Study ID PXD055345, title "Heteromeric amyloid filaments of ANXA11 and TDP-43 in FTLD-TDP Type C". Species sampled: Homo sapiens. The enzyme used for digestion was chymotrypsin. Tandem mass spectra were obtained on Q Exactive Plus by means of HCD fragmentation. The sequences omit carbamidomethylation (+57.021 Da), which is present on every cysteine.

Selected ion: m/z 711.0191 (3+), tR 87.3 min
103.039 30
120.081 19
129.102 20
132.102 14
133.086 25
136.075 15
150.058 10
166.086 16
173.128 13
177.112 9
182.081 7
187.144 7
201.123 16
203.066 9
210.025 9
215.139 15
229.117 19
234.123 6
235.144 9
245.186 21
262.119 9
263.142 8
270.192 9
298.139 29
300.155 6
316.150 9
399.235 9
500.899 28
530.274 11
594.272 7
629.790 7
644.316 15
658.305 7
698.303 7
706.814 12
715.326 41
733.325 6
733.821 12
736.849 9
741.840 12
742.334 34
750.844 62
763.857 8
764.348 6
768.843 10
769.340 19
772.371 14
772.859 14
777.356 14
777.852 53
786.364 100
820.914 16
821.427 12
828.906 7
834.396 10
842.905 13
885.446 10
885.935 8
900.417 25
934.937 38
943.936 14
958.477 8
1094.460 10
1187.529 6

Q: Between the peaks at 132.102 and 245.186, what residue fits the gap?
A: The gap amounts to 113.084; the matching residue is leucine or isoleucine (L/I) at residue mass 113.084.

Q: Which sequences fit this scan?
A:
- RIEMNKADNDAGNAAIDSLL 0.99

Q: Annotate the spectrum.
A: 132.102 -> y1; 173.128 -> internal SL-CO; 201.123 -> internal SL; 203.066 -> internal DS; 229.117 -> internal ID; 245.186 -> y2; 270.192 -> b2; 298.139 -> internal IDS-H2O; 300.155 -> internal AID; 316.150 -> internal IDS; 399.235 -> b3; 530.274 -> b4; 594.272 -> b10++; 629.790 -> b11++; 644.316 -> b5; 658.305 -> b12++; 706.814 -> b13-NH3++; 715.326 -> b13++; 741.840 -> b14-H2O++; 742.334 -> b14-NH3++; 750.844 -> b14++; 777.356 -> b15-H2O++; 777.852 -> b15-NH3++; 786.364 -> b15++; 834.396 -> b16-NH3++; 842.905 -> b16++; 900.417 -> b17++; 934.937 -> b18-H2O++; 943.936 -> b18++; 958.477 -> b8